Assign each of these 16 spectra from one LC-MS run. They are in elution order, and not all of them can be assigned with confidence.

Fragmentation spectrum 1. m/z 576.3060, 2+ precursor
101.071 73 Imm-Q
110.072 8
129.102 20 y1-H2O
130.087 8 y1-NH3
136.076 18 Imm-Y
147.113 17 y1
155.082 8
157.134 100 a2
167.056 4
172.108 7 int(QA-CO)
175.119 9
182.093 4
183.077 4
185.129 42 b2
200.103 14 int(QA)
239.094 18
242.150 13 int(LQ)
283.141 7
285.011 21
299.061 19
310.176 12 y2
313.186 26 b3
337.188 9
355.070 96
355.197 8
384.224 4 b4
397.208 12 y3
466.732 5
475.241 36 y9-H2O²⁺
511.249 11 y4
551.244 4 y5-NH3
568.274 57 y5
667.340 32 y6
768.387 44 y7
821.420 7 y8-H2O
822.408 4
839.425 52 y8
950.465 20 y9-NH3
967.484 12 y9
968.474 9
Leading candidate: ALQATVGNSYK
Conf.: 0.99
Mods: none
Order taken from the database: A1-L2

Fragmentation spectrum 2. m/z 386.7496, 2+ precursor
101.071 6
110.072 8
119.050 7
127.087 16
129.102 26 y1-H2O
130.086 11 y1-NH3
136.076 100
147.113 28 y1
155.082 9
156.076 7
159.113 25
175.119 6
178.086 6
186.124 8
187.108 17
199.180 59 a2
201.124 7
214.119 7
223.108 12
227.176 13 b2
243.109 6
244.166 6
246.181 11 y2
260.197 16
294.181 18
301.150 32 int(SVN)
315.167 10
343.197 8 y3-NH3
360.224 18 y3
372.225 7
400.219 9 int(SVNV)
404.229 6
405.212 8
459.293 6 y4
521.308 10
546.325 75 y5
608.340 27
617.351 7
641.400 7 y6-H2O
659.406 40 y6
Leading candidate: ILSVNVK
Conf.: 0.99
Mods: none
Order taken from the database: none

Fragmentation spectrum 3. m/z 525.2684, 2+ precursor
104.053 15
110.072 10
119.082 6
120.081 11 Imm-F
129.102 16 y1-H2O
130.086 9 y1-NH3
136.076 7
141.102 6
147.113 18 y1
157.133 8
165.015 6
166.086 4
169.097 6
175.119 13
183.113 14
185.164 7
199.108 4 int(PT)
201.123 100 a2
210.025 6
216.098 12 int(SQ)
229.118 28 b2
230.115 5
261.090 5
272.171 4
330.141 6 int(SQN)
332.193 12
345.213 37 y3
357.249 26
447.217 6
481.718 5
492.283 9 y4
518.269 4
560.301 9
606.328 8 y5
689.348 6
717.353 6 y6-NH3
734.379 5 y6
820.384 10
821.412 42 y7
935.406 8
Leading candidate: DLSQNFPTK
Conf.: 0.99
Mods: none
Order taken from the database: D1-L2, P7-T8
Likely interfering peptide: LDMEIDGQK (2+, m/z 524.75): y3 332.193, y4 447.217, y5 560.301, y6 689.348, y7 820.384

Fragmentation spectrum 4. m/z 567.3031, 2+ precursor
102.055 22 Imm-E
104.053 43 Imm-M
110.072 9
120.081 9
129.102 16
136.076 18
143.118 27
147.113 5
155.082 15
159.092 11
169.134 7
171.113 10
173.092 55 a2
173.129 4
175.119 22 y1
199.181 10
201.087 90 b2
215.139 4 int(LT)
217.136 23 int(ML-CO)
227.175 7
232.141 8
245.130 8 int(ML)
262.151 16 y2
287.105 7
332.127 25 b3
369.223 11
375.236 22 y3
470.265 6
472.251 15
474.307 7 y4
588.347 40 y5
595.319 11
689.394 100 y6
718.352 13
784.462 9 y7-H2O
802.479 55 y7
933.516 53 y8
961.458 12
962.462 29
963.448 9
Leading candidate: AEMLTNVISR
Conf.: 0.99
Mods: none
Order taken from the database: A1-E2

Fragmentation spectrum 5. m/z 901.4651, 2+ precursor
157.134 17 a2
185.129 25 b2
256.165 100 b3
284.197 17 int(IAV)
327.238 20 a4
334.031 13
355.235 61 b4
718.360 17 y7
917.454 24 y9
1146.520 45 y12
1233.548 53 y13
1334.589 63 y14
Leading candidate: AIAVLTSGGDAQGMNAAVR
Conf.: 0.90
Mods: none
Order taken from the database: A1-I2, G8-D10, A11-Q12, G13-R19

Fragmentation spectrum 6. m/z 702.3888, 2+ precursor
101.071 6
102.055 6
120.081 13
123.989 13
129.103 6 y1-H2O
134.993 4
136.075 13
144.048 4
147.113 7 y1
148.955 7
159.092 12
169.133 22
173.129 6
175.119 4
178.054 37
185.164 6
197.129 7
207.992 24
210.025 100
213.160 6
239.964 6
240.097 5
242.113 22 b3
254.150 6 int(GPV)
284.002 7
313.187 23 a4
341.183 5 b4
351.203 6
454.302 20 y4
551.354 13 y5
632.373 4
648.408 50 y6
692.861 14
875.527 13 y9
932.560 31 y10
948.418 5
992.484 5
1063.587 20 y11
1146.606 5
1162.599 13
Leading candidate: SGPVMGGGLPPPPIK
Conf.: 0.99
Mods: none
Order taken from the database: S1-P3, G7-L9, P12-I14

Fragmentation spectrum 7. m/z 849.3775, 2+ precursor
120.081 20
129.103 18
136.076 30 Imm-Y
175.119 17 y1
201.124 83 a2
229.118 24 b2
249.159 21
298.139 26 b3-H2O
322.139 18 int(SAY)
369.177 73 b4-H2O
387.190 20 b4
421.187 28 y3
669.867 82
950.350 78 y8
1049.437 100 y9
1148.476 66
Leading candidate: DLSAYVVNNADDMDR
Conf.: 0.90
Mods: none
Order taken from the database: D1-L2, S3-A4, Y5-V6, N8-D12, M13-D14

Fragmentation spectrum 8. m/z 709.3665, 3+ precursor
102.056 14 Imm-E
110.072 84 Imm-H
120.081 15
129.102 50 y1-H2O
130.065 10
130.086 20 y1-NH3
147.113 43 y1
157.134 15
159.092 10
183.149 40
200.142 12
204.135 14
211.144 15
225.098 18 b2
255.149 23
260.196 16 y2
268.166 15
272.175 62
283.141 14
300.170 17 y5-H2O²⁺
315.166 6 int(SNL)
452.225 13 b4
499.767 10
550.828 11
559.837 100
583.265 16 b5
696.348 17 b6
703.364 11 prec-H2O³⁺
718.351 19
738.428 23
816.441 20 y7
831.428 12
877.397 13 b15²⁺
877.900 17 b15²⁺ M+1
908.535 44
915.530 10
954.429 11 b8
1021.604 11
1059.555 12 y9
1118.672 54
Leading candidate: HSNLMLEELDKAQEDILK
Conf.: 0.99
Mods: none
Order taken from the database: H1-S2, N3-L4, D10-K11, A12-D15

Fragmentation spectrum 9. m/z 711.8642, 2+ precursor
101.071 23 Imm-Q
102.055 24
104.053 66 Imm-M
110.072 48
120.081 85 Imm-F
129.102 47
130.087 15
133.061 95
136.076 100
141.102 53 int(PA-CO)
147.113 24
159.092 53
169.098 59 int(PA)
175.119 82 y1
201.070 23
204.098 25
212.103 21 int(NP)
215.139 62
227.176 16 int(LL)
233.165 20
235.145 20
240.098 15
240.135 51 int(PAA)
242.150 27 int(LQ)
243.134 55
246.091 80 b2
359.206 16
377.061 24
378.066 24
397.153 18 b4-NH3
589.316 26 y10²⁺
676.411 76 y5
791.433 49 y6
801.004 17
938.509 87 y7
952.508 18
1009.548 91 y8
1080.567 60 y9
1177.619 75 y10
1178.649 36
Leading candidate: MNPAAFDFLLQR
Conf.: 0.99
Mods: none
Order taken from the database: M1-N2, F8-Q11

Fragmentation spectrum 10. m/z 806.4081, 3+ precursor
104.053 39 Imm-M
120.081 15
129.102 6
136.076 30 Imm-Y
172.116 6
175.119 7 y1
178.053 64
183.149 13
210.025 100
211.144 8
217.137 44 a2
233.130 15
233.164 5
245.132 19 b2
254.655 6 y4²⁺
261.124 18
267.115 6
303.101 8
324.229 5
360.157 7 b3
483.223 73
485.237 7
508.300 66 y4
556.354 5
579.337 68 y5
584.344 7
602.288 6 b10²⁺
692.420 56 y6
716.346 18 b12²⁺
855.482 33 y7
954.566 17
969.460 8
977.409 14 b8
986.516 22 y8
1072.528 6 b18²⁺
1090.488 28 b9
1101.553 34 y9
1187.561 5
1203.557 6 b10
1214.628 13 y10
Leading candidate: MLDEMKDNLLLDMYLAPHVR
Conf.: 0.99
Mods: none
Order taken from the database: M1-L2, E4-N8, P17-H18

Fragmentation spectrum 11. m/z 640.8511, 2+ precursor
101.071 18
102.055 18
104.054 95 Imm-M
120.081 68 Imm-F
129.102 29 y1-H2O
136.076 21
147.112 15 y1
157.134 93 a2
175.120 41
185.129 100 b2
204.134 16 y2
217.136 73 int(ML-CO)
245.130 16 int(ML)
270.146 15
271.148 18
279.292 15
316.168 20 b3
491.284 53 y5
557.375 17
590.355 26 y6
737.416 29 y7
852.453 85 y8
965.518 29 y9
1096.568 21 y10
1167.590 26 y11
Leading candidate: LAMLDFVSSLGK
Conf.: 0.99
Mods: none
Order taken from the database: S8-L10

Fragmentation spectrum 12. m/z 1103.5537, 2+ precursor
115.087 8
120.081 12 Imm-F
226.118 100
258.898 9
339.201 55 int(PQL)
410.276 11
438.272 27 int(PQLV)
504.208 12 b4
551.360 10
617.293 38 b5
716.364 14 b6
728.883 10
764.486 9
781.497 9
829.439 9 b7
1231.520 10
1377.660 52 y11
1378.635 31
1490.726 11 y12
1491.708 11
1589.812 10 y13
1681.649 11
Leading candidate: DYPQLVLPNFDMLYNHVK
Conf.: 0.60

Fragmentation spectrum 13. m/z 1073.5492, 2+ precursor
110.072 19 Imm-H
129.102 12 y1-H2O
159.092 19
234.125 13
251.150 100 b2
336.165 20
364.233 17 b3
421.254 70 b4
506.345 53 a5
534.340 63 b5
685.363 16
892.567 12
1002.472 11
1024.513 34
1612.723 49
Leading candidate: LHLGIPEAVFVEDVDSFMK
Conf.: 0.60

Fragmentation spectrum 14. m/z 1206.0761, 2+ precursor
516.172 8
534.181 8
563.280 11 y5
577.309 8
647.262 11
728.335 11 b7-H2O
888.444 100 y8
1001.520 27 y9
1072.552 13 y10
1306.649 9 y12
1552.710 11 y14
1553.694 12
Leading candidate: VDGETMIIMDSFALPVEGTETR
Conf.: 0.90
Mods: none
Order taken from the database: V1-I8, M9-D10, S11-F12, P15-E17, G18-R22

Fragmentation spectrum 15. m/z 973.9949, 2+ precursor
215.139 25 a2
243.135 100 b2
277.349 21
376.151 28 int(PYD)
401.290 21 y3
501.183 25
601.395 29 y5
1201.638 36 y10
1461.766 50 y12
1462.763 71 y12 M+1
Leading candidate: LEENPYDLDAWSILIR
Conf.: 0.90
Mods: none
Order taken from the database: L1-E2, E3-N4, P5-Y6, D7-W11, S12-I13, L14-R16

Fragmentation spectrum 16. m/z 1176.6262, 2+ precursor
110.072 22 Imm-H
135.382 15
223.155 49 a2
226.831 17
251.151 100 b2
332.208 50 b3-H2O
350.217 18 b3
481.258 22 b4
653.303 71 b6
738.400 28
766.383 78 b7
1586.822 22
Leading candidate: HLVMGDIPAAVNAFQEAASLLGK
Conf.: 0.60

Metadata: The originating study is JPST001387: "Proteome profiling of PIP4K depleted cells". Species sampled: Homo sapiens. Recorded for this sample: strain: U2OS; material: cells. The peptides result from digestion with trypsin. Tandem mass spectra were obtained on Q Exactive.